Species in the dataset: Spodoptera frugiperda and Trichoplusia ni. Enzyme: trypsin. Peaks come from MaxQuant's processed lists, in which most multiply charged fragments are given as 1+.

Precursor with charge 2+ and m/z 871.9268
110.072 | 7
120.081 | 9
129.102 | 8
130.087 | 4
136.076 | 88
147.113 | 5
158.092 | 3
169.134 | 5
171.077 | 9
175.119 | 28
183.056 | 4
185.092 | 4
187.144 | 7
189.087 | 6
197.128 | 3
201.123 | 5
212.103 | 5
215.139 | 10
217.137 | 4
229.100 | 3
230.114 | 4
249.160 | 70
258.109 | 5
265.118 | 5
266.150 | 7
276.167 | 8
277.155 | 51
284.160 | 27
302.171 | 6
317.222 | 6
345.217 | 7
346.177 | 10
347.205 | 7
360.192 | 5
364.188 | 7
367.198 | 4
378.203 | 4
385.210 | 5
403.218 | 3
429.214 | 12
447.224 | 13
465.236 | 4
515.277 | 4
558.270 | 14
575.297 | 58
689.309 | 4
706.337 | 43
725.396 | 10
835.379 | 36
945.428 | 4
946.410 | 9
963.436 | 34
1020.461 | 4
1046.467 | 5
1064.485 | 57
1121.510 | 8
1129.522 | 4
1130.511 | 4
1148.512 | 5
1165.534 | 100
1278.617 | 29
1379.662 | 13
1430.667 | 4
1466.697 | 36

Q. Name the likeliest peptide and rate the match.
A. YLSTLTTQEMPMATR
ID confidence: firm, 99%
Other contenders: none close

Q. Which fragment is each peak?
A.
1165.534: y10
136.076: imm. Y
249.160: a2
575.297: y5
1064.485: y9
277.155: b2
706.337: y6
835.379: y7
1466.697: y13
963.436: y8
1278.617: y11
175.119: y1
284.160: int(LST-18)
558.270: y5-17
1379.662: y12
447.224: b4-18
215.139: int(TL)
346.177: b3-18
946.410: y8-17
171.077: int(ST-18)
276.167: y2
187.144: int(TL-28)
364.188: b3
347.205: y3
302.171: int(LST)
189.087: int(ST)
201.123: int(LS)
1148.512: y10-17
212.103: int(TQ-18)
258.109: int(QE)
1046.467: y9-18
465.236: b4
230.114: int(TQ)
689.309: y6-17
945.428: y8-18
158.092: y1-17
229.100: int(MP)
197.128: int(TL-18)
403.218: int(STLT)

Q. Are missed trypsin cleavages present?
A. Zero missed sites.